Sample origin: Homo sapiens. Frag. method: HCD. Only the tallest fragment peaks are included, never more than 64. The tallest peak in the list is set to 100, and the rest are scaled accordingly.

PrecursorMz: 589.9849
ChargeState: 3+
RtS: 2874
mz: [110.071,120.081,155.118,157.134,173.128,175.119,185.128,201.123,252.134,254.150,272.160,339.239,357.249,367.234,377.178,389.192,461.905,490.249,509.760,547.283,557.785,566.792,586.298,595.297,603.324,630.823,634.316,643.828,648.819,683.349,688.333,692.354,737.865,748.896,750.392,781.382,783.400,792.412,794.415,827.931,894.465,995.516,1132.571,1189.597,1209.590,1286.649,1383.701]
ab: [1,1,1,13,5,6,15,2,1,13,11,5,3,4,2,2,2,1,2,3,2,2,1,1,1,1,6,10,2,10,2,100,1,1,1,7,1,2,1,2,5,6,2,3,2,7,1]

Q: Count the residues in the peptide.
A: Number of residues: 17.

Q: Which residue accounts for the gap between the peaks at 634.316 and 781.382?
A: The gap is 147.066, which matches phenylalanine (F), residue mass 147.068.

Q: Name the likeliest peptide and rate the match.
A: {"LASLPPGHTLFSGISDR": "firm"}

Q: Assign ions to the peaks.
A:
H immonium: 110.071
F immonium: 120.081
a2: 157.134
SL-CO internal: 173.128
y1: 175.119
b2: 185.128
SL internal: 201.123
PPG internal: 252.134
b3-H2O: 254.150
b3: 272.160
b4-H2O: 367.234
y3: 377.178
PPGH internal: 389.192
y5: 547.283
y10-H2O++: 557.785
y10++: 566.792
y11-H2O++: 586.298
y11++: 595.297
PPGHTL internal: 603.324
y6: 634.316
y12++: 643.828
y13-H2O++: 683.349
y13++: 692.354
y14++: 748.896
y7: 781.382
y15-H2O++: 783.400
y15++: 792.412
y16++: 827.931
y8: 894.465
y9: 995.516
y10: 1132.571
y11: 1189.597
y12: 1286.649
y13: 1383.701

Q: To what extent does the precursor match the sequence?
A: The m/z should be 589.9845 in theory, so the error is +0.8 ppm.

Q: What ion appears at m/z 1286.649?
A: Peak m/z 1286.649 -> y12: the last 12 residues (PGHTLFSGISDR), charge 1+.

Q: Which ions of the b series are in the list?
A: b2 and b3.

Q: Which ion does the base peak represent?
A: Assignment for m/z 692.354: y13++, i.e. the last 13 residues (PPGHTLFSGISDR), charge 2+.